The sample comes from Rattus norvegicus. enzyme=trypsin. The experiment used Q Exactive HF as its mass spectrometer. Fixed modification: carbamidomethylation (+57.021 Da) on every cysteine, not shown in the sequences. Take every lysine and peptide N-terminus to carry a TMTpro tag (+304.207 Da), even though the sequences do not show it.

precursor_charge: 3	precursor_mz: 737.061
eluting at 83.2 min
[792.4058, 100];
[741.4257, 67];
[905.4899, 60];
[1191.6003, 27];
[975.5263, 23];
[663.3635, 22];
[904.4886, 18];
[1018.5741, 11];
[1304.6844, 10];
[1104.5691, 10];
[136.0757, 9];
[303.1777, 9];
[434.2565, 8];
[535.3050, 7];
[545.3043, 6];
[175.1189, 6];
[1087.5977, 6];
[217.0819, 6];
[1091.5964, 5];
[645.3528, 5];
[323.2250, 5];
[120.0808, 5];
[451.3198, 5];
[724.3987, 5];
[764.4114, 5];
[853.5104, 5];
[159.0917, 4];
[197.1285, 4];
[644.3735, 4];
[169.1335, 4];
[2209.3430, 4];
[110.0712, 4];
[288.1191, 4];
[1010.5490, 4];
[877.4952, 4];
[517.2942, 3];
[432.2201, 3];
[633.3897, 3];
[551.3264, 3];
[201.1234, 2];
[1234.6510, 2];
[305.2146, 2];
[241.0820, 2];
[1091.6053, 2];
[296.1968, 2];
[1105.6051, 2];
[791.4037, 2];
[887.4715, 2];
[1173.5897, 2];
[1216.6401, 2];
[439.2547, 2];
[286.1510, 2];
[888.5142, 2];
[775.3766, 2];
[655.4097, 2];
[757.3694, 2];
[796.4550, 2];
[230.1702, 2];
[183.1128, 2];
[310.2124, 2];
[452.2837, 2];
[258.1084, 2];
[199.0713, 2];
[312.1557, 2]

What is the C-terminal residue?
Residue: arginine (R).

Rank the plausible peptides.
ETQELLSEAYPVLEQR
How sure: 99%

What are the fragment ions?
immonium Y 136.08, internal-PV-CO 169.13, y1 175.12, internal-LS-H2O 183.11, internal-PV 197.13, internal-SE-H2O 199.07, internal-LS 201.12, internal-SE 217.08, internal-QE 258.11, y2-NH3 286.15, internal-SEA 288.12, y2 303.18, whole tag 305.21, internal-PVL 310.21, y3 432.22, b1 434.26, internal-PVLE 439.25, b2-H2O 517.29, b2 535.31, y4 545.30, y5 644.37, b3-H2O 645.35, b3 663.36, y6-NH3 724.40, y6 741.43, a4 764.41, b4-NH3 775.38, b4 792.41, a5 877.50, b5-H2O 887.47, y7 904.49, b5 905.49, y8 975.53, b6 1018.57, b7-H2O 1087.60, y9 1104.57, b7 1105.61, y10-H2O 1173.59, y10 1191.60, b8-H2O 1216.64, b8 1234.65, y11 1304.68

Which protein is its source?
Vezatin (Vezt, Q5XI52), residues 463 to 478.

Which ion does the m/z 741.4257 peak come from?
m/z: 741.4257 | Ion: y6 | Description: the last 6 residues (PVLEQR), charge 1+